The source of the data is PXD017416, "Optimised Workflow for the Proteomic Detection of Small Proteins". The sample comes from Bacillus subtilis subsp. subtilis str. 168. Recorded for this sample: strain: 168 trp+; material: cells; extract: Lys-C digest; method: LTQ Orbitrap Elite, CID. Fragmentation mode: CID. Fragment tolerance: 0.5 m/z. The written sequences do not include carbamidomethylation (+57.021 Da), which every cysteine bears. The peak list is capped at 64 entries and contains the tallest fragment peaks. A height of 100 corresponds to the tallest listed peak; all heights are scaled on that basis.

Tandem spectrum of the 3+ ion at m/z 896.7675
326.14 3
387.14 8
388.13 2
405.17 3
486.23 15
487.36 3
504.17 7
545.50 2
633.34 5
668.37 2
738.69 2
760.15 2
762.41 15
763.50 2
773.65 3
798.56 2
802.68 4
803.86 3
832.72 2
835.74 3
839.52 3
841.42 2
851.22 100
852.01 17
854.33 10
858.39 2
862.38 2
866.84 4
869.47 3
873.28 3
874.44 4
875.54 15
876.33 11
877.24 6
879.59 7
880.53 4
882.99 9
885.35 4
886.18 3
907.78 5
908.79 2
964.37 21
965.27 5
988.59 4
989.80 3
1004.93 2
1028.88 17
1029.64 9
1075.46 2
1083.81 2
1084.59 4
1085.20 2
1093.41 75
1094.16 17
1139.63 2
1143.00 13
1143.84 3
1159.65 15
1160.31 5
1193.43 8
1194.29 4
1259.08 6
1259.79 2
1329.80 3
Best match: [+43.0058]-EMTVEELLPGAFSSEDLHDERKL, probable
Modified residues: carbamylation on the N-terminus
Elemental formula: C115H182N30O42S
Error: +2.2 ppm
Explained intensity: 62%
Cleavages seen: 10 of 22
Source protein: Cytidine deaminase (cdd, P19079)
Protein positions: 114-136
Organism: Bacillus subtilis
Fragment ions: 545.50 is y4; 738.69 is y12^2; 802.68 is y14^2; 851.22 is y15^2; 907.78 is y16^2; 964.37 is y17^2; 1028.88 is y18^2; 1093.41 is y19^2; 1143.00 is y20^2; 1193.43 is y21^2; 405.17 is b3; 504.17 is b4; 633.34 is b5; 762.41 is b6; 875.54 is b7; 988.59 is b8; 387.14 is b3-H2O; 486.23 is b4-H2O; 388.13 is b3-H2O 13C; 487.36 is b4-H2O 13C; 763.50 is b6 13C